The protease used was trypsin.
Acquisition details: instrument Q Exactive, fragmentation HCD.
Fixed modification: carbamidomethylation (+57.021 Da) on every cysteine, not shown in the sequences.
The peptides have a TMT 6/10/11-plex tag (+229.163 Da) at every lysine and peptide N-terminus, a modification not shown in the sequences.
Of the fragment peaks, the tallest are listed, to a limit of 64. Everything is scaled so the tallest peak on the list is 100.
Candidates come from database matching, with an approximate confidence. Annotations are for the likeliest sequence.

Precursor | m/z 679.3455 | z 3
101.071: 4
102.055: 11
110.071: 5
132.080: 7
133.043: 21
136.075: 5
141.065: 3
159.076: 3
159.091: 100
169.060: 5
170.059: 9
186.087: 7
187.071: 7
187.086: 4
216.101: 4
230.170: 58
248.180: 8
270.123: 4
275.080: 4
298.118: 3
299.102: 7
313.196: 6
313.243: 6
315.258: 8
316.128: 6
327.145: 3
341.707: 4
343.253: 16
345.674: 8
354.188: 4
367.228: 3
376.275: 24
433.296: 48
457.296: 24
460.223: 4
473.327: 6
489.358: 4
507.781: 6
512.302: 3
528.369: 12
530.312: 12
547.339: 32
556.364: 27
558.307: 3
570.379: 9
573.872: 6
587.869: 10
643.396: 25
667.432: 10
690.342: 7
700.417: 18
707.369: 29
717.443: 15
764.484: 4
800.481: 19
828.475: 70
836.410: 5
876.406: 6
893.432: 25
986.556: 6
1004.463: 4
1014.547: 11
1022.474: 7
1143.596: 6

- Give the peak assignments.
  376.275 = y(1) +K; 433.296 = y(2) +G; 547.339 = y(3) +N; 707.369 = y(4) +C; 354.188 = y(4)(2+); 836.410 = y(5) +E; 893.432 = y(6) +G; 1022.474 = y(7) +E; 343.253 = b(1) +I; 457.296 = b(2) +N; 556.364 = b(3) +V; 643.396 = b(4) +S; 700.417 = b(5) +G; 828.475 = b(6) +Q; 1014.547 = b(7) +W; 1143.596 = b(8) +E; 530.312 = y(3)-17; 690.342 = y(4)-17; 345.674 = y(4)-17(2+); 876.406 = y(6)-17; 1004.463 = y(7)-18; 315.258 = a(1); 528.369 = a(3); 800.481 = a(6); 986.556 = a(7); 159.076 = int(EG-28); 169.060 = int(EG-18); 186.087 = int(GQ); 187.071 = int(EG); 275.080 = int(CN); 298.118 = int(WE-18); 316.128 = int(WE); 101.071 = imm Q; 102.055 = imm E; 133.043 = imm C(cam); 159.091 = imm W; 230.170 = intact tag

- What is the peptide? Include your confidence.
  INVSGQWEGECNGK (prob. 99%)

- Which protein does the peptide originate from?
  Adapter molecule crk (Crk, Q64010), residues 269 to 282.

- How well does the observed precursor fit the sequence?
  Calculated m/z: 679.3472; error: -2.6 ppm.